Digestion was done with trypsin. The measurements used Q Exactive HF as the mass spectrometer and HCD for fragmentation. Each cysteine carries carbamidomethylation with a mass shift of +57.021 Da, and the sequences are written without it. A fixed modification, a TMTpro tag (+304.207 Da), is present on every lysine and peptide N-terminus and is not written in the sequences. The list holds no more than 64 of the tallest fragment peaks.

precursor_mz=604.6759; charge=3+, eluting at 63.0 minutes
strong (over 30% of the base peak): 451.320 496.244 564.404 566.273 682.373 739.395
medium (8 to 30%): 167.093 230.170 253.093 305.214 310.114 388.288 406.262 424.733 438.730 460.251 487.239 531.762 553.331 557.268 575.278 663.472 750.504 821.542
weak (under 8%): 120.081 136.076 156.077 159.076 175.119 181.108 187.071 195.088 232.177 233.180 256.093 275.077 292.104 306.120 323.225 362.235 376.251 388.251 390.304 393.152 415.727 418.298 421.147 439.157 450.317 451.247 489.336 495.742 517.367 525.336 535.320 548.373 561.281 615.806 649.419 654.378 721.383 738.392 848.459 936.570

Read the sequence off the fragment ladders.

The precursor has m/z 604.6759 and charge 3+, which gives a neutral mass of 1811.006 Da.

We read the y series from the C-terminus, starting from water plus a proton (19.018):
y1 451.320: +432.302 = K(+304.21)
y2 564.404: +113.084 = L/I
y3 663.472: +99.068 = V
y4 750.504: +87.032 = S
y5 821.542: +71.038 = A
y6 936.570: +115.028 = D
Delta (MH+ - last y): 875.44 = an unresolved gap

b ions read from the N-terminal end; the starting point is a proton (1.007):
b1 406.262: +405.255 = T with the terminal +304.21
b2 553.331: +147.069 = F
b3 682.373: +129.042 = E
b4 739.395: +57.022 = G

Across the two ladders, b 739.395 to the complement of y 936.570: 137.06 = H

Result: TFEGHDASVLK, 1811.007 Da (calculated). The masses do not tell L from I, so that choice is not read from the ladders.

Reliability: very high, 99%
Identified fragments: 120.081 (immonium F), 159.076 (int. AS), 167.093 (int. GH-28), 187.071 (int. EG), 195.088 (int. GH), 253.093 (int. HD), 305.214 (whole tag), 310.114 (int. GHD), 406.262 (b1), 438.730 (b5(2+)), 439.157 (int. EGHD), 451.320 (y1), 487.239 (b6-18(2+)), 496.244 (b6(2+)), 525.336 (a2), 531.762 (b7(2+)), 535.320 (b2-18), 553.331 (b2), 564.404 (y2), 566.273 (b8-18(2+)), 575.278 (b8(2+)), 615.806 (b9-18(2+)), 654.378 (a3), 663.472 (y3), 682.373 (b3), 721.383 (b4-18), 739.395 (b4), 750.504 (y4), 821.542 (y5), 936.570 (y6)